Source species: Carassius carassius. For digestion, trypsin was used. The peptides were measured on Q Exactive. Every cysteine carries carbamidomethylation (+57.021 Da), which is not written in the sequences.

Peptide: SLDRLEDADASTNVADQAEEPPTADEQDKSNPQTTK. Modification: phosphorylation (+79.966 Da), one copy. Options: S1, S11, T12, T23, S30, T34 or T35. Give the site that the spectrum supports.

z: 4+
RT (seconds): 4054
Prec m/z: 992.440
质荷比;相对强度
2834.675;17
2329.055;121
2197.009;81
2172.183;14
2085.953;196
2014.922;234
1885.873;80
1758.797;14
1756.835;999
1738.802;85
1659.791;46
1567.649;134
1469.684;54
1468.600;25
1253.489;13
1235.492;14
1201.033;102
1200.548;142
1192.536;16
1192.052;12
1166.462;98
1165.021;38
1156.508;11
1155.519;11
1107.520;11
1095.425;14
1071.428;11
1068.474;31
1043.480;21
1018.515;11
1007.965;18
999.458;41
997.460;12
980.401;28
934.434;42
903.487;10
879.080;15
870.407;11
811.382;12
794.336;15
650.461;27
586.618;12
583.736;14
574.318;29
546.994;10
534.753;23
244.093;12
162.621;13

Localized to S1: S(ph)LDRLEDADASTNVADQAEEPPTADEQDKSNPQTTK. Looking at b6 at 794.336, b8 at 980.401 and b10 at 1166.462, the match is with S1, not with S11. The signal assigned to b6 at 794.336, b8 at 980.401 and b10 at 1166.462 is compatible with S1 and not with T12. Ion(s) y16 at 1756.835, y18 at 2014.922 and y19 at 2085.953: match for S1, no match for T23.

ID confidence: almost certain, 99%
Fragment annotation:
y5	574.318
y8	903.487
y9	1018.515
y15	1659.791
y16	1756.835
y17	1885.873
y18	2014.922
y18^2	1007.965
y19	2085.953
y19^2	1043.480
y20^2	1107.520
y21	2329.055
y21^2	1165.021
y22^2	1200.548
y26^3	934.434
b6	794.336
b8	980.401
b9	1095.425
b10	1166.462
b10^2	583.736
b11	1253.489
b13	1468.600
b14	1567.649
y16-18	1738.802
y16-17^2	870.407
y18-17^2	999.458
y20-17	2197.009
y21-17^2	1156.508
y22-17^2	1192.052
b7-98	811.382
b9-98	997.460
b10-98	1068.474
b10-98^2	534.753
b11-98	1155.519
b11-18	1235.492
b14-98	1469.684
int(DQ)	244.093